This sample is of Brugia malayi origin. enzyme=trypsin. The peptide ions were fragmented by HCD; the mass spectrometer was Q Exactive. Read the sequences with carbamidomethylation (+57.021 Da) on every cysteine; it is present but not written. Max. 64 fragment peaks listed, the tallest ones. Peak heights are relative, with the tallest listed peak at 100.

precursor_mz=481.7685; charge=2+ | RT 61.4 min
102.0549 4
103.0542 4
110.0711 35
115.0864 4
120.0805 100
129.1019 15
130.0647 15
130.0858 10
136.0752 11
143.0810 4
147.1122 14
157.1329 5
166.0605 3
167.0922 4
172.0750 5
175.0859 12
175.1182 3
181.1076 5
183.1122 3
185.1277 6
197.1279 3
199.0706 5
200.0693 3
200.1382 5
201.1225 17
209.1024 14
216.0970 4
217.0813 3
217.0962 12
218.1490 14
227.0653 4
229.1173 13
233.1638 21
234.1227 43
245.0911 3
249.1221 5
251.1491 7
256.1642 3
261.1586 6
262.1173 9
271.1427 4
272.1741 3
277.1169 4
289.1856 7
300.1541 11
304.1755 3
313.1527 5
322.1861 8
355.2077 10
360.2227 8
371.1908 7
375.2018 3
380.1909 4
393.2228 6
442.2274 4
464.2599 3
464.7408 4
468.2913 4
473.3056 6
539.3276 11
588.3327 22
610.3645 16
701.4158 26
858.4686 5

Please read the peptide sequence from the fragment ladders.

Taking the precursor at m/z 481.7685 with its charge of 2+, we get a neutral mass of 961.522 Da.

From a start of water plus a proton (19.018), the y ions read from the C-terminal end:
y1 147.1122: +128.0944 = K
y2 218.1490: +71.0368 = A
y3 289.1856: +71.0366 = A
y4 360.2227: +71.0371 = A
y5 473.3056: +113.0829 = L/I
y6 588.3327: +115.0271 = D
y7 701.4158: +113.0831 = L/I
What remains between the final y ion and the whole peptide (MH+)? 261.11 = a mass that would fit F + N

b series from the N-terminal end, starting value H+ (1.007):
b2 262.1173: +261.1100 = a mass that would fit F + N
b3 375.2018: +113.0845 = L/I

So far the sequence reads [261.1100]LDLAAAK, with masses in place of the unread parts. Read L as L or I.

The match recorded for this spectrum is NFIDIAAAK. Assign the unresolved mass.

- NF: calculated 261.111, observed 261.1100
Its calculated mass is 961.523 Da, and the precursor gives 961.522.

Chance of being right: 99%
Assignments: y1 (147.1122), y2 (218.1490), y3 (289.1856), y4 (360.2227), y5 (473.3056), y6 (588.3327), y7 (701.4158), b2 (262.1173), b3 (375.2018), y1-18 (129.1019), y1-17 (130.0858), y2-18 (200.1382), y2-17 (201.1225), b2-17 (245.0911), a2 (234.1227), int(AA-28) (115.0864), int(AA) (143.0810), int(IA-28) (157.1329), int(IA) (185.1277), int(ID) (229.1173), int(FI-28) (233.1638), int(IAA) (256.1642), int(FI) (261.1586), int(DIA) (300.1541), int(DIAA) (371.1908), Imm-F (120.0805)